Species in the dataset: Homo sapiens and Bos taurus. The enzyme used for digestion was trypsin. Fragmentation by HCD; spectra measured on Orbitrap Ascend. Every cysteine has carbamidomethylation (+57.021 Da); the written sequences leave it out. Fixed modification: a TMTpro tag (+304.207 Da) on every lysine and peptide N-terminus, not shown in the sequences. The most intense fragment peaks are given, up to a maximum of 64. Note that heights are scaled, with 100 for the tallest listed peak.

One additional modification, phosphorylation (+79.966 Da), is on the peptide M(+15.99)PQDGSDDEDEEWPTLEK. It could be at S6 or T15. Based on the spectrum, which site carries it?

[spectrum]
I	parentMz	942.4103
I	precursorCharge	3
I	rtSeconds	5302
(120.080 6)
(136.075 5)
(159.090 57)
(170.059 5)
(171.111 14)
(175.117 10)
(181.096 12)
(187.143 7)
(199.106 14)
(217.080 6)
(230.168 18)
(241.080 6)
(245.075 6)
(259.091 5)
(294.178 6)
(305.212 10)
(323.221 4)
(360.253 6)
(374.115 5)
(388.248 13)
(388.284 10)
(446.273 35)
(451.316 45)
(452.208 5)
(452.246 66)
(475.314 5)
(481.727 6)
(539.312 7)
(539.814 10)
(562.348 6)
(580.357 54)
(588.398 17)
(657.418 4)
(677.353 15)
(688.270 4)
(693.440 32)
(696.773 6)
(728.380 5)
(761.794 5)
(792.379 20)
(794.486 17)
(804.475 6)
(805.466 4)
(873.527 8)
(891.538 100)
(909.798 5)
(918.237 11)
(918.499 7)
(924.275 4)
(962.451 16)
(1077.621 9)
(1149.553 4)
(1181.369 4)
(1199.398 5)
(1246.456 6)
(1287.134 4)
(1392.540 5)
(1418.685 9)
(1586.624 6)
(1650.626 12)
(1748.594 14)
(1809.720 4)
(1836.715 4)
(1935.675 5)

The site is S6, and the peptide is written M(+15.99)PQDGS(+79.97)DDEDEEWPTLEK. Placement on S6 fits y5^2 at 446.273, y4 at 794.486 and y5 at 891.538; placement on T15 does not.

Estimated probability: 0.99
Fragment annotation:
Imm-W 159.09
int. PT-CO 171.11
int. PT-H2O 181.10
int. PT 199.11
int. DE-CO 217.08
int. EE-H2O 241.08
int. DE 245.08
int. EE 259.09
whole tag 305.21
int. EDE 374.12
y5^2 446.27
y1 451.32
b1 452.25
y6^2 539.31
y2-H2O 562.35
y2 580.36
b3 677.35
y3 693.44
b4-CH4SO 728.38
b4 792.38
y4 794.49
y5-H2O 873.53
y5 891.54
y6 1077.62
b8 1246.46
b10-H3PO4 1392.54
b12-H3PO4 1650.63
b12 1748.59
b13-H3PO4 1836.72